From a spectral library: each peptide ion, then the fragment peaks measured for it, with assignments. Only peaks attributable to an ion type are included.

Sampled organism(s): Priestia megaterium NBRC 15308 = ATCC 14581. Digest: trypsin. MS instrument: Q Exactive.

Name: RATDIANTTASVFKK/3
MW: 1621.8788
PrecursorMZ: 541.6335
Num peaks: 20
120.081 140 imm. F
129.102 583 y1-H2O
130.086 190 y1-NH3
147.113 150 y1
173.091 51 int. AT
186.087 137 int. AN
240.133 77 int. ASV-H2O
258.144 72 int. ASV
275.208 73 y2
276.170 239 int. FK
413.213 79 b8-H2O²⁺
422.275 98 y3
444.219 999 b4
557.305 661 b5
600.348 88 a6
608.376 93 y5
628.340 441 b6
679.411 145 y6
742.383 264 b7
780.458 114 y7
Match confidence: 99%